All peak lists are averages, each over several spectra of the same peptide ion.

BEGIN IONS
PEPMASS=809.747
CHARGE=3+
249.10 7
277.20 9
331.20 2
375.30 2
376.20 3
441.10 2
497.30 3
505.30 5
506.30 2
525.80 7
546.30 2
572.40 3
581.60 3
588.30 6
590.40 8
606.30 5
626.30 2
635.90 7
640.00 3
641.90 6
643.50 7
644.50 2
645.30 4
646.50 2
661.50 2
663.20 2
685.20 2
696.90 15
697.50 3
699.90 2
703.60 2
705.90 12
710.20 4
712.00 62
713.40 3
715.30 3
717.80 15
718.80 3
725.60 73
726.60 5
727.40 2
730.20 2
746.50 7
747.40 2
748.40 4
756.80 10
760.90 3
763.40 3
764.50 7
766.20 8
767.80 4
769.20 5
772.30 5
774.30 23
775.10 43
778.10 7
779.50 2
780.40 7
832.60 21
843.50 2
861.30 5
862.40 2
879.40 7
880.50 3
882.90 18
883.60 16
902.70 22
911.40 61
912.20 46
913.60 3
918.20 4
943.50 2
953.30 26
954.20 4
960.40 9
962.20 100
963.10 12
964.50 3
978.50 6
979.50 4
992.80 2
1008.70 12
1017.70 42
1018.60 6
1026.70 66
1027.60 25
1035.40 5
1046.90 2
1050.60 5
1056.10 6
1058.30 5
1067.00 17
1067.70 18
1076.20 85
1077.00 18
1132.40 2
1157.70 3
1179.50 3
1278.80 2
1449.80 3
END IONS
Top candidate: LYVETGTDVGNVEGNVHANVLAR
Confidence: 99%
Modifications: none | Calculated mass: 2426.2190 Da | Explained intensity: 59% | Cleavages seen: 15 of 22 | Protein match: SAM50-like protein SPAC17C9.06 (SPAC17C9.06, Q10478) | Organism: Schizosaccharomyces pombe | Residues the ladder does not order: D8-V9, G14-V16, N19-R23
Peak labels: 249.10 = a2+, 277.20 = b2+, 376.20 = b3+, 505.30 = b4+, 506.30 = b4+ 13C, 572.40 = y5+, 588.30 = b5-H2O+, 590.40 = y11++, 606.30 = b5+, 640.00 = y12++, 643.50 = y6+, 644.50 = y6+ 13C, 645.30 = b6-H2O+, 663.20 = b6+, 696.90 = y13++, 717.80 = b14++ or y21+++, 725.60 = y14++, 764.50 = b7+, 775.10 = y15++ or b15++, 780.40 = y7+, 832.60 = y16++, 882.90 = y17++, 902.70 = y18-H2O++, 911.40 = y18++, 953.30 = y19-H2O++ or y19-NH3++, 960.40 = b9-H2O+, 962.20 = y19++, 978.50 = b9+, 979.50 = b9+ 13C, 1026.70 = y20++, 1035.40 = b10+, 1050.60 = y10+, 1067.00 = y21-H2O++, 1076.20 = y21++, 1157.70 = y22++, 1179.50 = y11+, 1278.80 = y12+, 1449.80 = y14+

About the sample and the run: The sample was taken from Schizosaccharomyces pombe. Fragmentation type: CID. Fragments were measured at unit resolution, so match them within 0.5 m/z.